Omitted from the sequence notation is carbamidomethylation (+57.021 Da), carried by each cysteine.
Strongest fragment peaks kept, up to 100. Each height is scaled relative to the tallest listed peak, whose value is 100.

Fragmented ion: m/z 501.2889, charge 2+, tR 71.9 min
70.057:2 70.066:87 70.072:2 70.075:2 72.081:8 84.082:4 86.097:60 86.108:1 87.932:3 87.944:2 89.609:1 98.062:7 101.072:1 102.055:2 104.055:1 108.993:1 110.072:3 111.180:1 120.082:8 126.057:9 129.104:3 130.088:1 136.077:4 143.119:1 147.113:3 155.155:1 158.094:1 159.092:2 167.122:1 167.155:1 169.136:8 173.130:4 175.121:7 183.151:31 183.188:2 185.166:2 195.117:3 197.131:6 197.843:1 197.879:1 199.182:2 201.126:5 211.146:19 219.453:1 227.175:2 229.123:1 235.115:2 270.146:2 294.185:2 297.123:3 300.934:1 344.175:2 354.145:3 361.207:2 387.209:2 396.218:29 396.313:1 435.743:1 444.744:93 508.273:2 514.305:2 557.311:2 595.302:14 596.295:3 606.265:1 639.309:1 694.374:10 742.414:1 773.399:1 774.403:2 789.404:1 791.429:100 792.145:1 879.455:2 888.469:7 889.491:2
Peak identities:
175.121  y1
508.273  y3
595.302  y4
694.374  y5
791.429  y6
396.218  y6++
444.744  y7++
211.146  b2
158.094  y1-NH3
344.175  y2-NH3
774.403  y6-NH3
387.209  y6-H2O++
435.743  y7-H2O++
183.151  a2
169.136  int(PV-CO)
197.131  int(PV)
294.185  int(PPV)
70.066  imm(P)
72.081  imm(V)
86.097  imm(L/I)
120.082  imm(F)
159.092  imm(W)
Sequence: IPPVSFWR 0.99
Molecular formula: C50H72N12O10 | Calculated mass: 1000.5494 Da | Error: +13.8 ppm | Share of listed intensity explained: 80% | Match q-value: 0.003 | Observed mass: 1000.563 Da | Residues the ladder does not order: F6-W7

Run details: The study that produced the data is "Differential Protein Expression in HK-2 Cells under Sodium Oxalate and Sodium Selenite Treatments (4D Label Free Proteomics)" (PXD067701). Sample source (organism): Homo sapiens. Sample conditions: strain: HK-2; material: cells; treatment: sodium oxalate. The protease used was trypsin. Fragmentation by HCD; spectra measured on Q Exactive.